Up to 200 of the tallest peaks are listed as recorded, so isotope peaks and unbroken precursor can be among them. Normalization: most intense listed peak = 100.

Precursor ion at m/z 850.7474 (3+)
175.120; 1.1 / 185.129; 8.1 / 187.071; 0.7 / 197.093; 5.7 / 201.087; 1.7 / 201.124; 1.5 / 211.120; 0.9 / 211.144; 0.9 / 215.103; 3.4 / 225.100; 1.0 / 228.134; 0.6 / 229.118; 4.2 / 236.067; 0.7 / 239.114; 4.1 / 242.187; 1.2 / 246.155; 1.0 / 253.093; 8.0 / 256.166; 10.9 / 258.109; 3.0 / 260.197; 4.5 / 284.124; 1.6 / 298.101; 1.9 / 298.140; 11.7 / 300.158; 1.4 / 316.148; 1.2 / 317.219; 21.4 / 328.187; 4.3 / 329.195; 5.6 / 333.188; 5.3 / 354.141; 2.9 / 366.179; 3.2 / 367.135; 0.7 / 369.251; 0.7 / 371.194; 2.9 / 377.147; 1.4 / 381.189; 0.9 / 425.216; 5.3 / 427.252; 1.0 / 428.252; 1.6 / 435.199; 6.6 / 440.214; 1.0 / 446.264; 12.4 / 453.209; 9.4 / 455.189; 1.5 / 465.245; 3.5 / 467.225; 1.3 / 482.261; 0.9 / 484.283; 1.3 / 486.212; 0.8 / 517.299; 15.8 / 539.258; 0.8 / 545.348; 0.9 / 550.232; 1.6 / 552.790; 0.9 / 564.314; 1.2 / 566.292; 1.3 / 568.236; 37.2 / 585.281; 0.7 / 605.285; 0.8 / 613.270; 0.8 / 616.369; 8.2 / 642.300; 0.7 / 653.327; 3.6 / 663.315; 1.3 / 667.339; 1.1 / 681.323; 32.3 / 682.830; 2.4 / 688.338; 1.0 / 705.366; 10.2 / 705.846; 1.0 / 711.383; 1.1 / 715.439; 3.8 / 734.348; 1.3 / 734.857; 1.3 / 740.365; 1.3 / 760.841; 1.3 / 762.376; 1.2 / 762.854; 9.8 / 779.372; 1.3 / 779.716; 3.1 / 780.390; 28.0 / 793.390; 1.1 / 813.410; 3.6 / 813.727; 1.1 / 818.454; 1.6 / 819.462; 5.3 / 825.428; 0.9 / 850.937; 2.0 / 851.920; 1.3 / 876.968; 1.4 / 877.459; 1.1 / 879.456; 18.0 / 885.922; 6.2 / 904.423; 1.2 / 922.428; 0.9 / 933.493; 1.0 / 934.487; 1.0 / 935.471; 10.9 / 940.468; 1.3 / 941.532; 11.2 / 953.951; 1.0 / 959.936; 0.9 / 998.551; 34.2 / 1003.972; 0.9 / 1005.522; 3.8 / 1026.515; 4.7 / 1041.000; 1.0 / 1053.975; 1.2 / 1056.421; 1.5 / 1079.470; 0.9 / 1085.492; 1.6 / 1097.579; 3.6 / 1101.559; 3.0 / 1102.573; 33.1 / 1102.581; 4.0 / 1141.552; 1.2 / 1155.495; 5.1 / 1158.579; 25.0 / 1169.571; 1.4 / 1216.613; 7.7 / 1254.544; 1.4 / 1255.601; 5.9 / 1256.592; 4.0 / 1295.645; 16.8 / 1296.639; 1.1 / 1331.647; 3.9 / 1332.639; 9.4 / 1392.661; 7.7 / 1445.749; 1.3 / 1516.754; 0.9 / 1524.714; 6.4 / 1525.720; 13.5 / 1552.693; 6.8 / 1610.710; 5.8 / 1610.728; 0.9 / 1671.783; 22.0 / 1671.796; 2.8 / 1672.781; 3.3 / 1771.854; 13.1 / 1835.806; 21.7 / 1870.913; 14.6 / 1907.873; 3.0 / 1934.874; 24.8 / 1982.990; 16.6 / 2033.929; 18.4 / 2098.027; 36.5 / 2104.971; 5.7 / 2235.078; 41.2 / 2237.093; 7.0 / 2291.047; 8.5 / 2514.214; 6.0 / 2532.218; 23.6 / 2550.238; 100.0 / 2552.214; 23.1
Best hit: [Acetyl]-ATTHDIVVFGGDHC[Carbamidomethyl]GPEVVAEGIK
Estimated probability: 0.99
Modifications: acetylation on the N-terminus and carbamidomethylation on C14
Monoisotopic mass: 2549.2220 Da
Matched intensity: 71%
Backbone bonds with an ion: 20 of 23
Observed mass: 2549.220 Da
Order not shown by the fragments: A1-T2, P16-E17, I23-K24
Peak labels:
m/z 187.071: EG internal
m/z 197.093: b2-18
m/z 201.087: AE internal
m/z 201.124: DI-28 internal
m/z 211.120: TH-28 internal
m/z 215.103: b2
m/z 225.100: HD-28 internal
m/z 229.118: DI internal
m/z 239.114: TH internal
m/z 242.187: y2-18
m/z 253.093: HD internal
m/z 258.109: AEG internal
m/z 260.197: y2
m/z 284.124: GPE internal
m/z 298.140: b3-18
m/z 300.158: VAE internal
m/z 316.148: b3
m/z 317.219: y3
m/z 328.187: DIV internal
m/z 354.141: THD internal
m/z 366.179: HDI internal
m/z 367.135: GGDH internal
m/z 371.194: AEGI internal
m/z 377.147: FGGD internal
m/z 425.216: a4
m/z 428.252: y4-18
m/z 435.199: b4-18
m/z 446.264: y4
m/z 453.209: b4
m/z 455.189: TTHD internal
m/z 465.245: HDIV internal
m/z 467.225: THDI internal
m/z 517.299: y5
m/z 550.232: b5-18
m/z 568.236: b5
m/z 616.369: y6
m/z 653.327: a6
m/z 663.315: b6-18
m/z 681.323: b6
m/z 705.846: y13^2+
m/z 715.439: y7
m/z 734.348: y14^2+
m/z 734.857: y14^2+ isotope
m/z 762.376: b7-18
m/z 762.854: y15^2+
m/z 780.390: b7
m/z 879.456: b8
m/z 885.922: y17^2+
m/z 935.471: y18^2+
m/z 941.532: y9
m/z 998.551: y10
m/z 1026.515: b9
m/z 1041.000: y20-17^2+
m/z 1141.552: y11-17
m/z 1158.579: y11
m/z 1255.601: b12
m/z 1295.645: y12
m/z 1296.639: y12 isotope
m/z 1392.661: b13
m/z 1524.714: y15
m/z 1552.693: b14
m/z 1671.783: y16
m/z 1672.781: y16 isotope
m/z 1835.806: b17
m/z 1934.874: b18
m/z 1982.990: y19
m/z 2033.929: b19
m/z 2098.027: y20
m/z 2104.971: b20
m/z 2235.078: y21
m/z 2291.047: b22
m/z 2550.238: parent

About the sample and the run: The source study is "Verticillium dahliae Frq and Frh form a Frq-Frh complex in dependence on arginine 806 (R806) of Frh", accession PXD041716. The sample originates from Verticillium dahliae JR2. Experimental condition: strain: JR2; material: mycelium; medium: simulated xylem medium; time: 2 days; extract: GFP pull-down eluate. Proteins were cut into peptides with trypsin. Data were collected on Q Exactive HF. Fragments with a clear isotope pattern were recalculated as singly charged ions.